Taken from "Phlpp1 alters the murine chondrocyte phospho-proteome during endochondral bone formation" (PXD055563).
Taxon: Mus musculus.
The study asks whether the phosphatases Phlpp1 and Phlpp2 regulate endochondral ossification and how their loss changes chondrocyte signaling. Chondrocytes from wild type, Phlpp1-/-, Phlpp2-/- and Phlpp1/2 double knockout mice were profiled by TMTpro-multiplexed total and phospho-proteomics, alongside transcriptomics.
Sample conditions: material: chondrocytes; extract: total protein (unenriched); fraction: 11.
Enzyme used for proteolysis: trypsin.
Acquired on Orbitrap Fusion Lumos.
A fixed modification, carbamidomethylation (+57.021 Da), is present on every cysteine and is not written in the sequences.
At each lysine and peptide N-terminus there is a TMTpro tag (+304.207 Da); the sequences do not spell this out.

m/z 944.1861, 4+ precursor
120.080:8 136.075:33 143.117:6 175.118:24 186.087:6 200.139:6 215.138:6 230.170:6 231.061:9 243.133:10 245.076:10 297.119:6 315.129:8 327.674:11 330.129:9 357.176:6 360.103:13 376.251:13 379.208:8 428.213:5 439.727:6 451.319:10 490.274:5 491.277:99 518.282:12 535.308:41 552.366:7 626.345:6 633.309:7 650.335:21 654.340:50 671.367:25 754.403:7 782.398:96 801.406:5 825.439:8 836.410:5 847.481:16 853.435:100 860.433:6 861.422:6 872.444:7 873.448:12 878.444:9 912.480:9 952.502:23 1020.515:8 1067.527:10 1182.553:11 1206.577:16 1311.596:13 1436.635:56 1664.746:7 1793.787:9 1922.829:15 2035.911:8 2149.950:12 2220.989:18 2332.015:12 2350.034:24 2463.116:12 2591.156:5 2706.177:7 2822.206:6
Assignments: 120.080 imm(F) | 136.075 imm(Y) | 175.118 y1 | 186.087 internal-AN | 215.138 internal-EI-CO | 231.061 internal-DD | 243.133 internal-EI | 245.076 internal-DE | 297.119 internal-EAN-H2O | 315.129 internal-EAN | 330.129 internal-VDD | 357.176 internal-NIE | 360.103 internal-DDE | 376.251 b1 | 428.213 internal-IEAN | 439.727 y7++ | 491.277 b2 | 518.282 y4-NH3 | 535.308 y4 | 626.345 a3 | 633.309 y5-NH3 | 650.335 y5 | 654.340 b3 | 754.403 a4 | 782.398 b4 | 825.439 a5 | 836.410 b5-NH3 | 853.435 b5 | 860.433 y7-H2O | 861.422 y7-NH3 | 878.444 y7 | 952.502 b6 | 1067.527 b7 | 1182.553 b8 | 1311.596 b9 | 1436.635 y12 | 1664.746 y14 | 1793.787 y15 | 1922.829 y16 | 2035.911 y17 | 2149.950 y18 | 2220.989 y19 | 2332.015 y20-H2O | 2350.034 y20 | 2463.116 y21 | 2822.206 y24
First choice: ADYQAVDDEIEANIEEIDANEEDIDDGFRR
P(correct): 99%
PTMs: only the fixed ones
Calculated mass: 3772.7149 Da
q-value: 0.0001
Observed mass: 3772.715 Da